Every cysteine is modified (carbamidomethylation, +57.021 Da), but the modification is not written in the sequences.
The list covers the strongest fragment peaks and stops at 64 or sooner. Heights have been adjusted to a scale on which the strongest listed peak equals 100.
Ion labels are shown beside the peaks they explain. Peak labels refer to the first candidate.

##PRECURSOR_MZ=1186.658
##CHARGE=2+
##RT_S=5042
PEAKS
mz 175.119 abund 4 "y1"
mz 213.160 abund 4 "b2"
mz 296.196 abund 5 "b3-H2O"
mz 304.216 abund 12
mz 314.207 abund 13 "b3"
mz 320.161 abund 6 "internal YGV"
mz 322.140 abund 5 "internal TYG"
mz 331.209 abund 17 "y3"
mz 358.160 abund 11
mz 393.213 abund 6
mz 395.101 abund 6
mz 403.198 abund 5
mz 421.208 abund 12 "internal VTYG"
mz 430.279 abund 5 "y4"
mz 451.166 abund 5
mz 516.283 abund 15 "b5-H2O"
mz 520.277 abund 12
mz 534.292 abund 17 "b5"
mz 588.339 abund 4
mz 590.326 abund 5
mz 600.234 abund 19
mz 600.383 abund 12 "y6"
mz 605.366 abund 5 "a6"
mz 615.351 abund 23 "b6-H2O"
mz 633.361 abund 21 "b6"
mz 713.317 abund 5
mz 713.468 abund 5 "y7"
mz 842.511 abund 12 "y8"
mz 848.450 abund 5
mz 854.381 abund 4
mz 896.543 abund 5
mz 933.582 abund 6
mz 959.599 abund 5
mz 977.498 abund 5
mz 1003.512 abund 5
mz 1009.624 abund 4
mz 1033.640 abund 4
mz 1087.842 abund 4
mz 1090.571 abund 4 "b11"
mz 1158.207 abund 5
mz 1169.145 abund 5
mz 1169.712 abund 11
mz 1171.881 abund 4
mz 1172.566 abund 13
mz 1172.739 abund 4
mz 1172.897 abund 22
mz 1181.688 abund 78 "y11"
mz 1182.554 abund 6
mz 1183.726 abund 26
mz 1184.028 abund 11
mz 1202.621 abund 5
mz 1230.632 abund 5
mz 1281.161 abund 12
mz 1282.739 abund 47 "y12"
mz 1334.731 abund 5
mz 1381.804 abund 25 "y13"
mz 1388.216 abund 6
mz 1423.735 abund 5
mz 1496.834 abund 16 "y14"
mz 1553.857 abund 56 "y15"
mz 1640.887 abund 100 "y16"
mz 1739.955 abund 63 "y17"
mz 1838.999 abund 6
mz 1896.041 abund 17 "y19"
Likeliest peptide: LVTYGVVSGDVTPIEEIGLVGVR
Confidence in the match: very strong, 99%
Explained intensity: 67%; Bond coverage: 17 of 22; Organism: Synechocystis sp.; Order not fixed by the main ion series: L1-V2, P13-E15, G18-L19, G21-V22

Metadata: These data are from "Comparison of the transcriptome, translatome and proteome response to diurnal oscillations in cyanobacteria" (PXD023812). Sample species: Synechocystis sp. PCC 6803 substr. GT-I. Sample conditions: strain: PCC 6803 substrain GT-I; material: cells; medium: BG-11; setting: turbidostat photobioreactor, artificial day-night light regime, 7% CO2. The sample was digested using trypsin. MS instrument: Q Exactive HF | fragmentation: HCD.